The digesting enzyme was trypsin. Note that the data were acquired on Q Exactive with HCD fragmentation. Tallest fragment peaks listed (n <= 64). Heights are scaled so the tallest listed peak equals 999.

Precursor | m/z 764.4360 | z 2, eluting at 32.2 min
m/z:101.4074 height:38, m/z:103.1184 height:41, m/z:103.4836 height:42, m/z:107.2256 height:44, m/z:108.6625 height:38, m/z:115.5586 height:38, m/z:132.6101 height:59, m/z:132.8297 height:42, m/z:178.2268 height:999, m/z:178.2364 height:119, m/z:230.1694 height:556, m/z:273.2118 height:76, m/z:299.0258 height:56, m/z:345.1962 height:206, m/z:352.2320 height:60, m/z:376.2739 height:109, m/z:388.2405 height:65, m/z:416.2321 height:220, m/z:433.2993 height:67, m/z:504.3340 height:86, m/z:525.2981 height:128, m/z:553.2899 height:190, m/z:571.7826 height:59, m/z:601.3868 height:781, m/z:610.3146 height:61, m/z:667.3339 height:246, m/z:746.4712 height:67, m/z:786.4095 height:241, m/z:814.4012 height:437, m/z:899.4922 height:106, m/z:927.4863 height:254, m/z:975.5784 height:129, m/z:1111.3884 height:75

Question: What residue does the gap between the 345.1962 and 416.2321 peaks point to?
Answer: The gap amounts to 71.0359; the matching residue is alanine (A) at residue mass 71.0371.

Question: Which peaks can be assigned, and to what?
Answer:
ion	m/z
tag ion	230.1694
b1	345.1962
y1	376.2739
a2	388.2405
b2	416.2321
y2	433.2993
y3	504.3340
a3	525.2981
b3	553.2899
y4	601.3868
b4	610.3146
b5	667.3339
a6	786.4095
b6	814.4012
a7	899.4922
b7	927.4863
y8	975.5784

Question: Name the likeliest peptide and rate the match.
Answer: [TMT6plex]-DAHGGFIPAGK[TMT6plex] - 99%

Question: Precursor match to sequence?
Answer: That is an error of -2.4 ppm, since the calculated m/z is 764.4378.

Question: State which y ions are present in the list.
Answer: y1, y2, y3, y4 and y8.

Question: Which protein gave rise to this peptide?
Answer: Zonadhesin (Zan, A0A8I6G404), residues 5030 to 5040.

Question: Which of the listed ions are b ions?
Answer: b1, b2, b3, b4, b5, b6 and b7.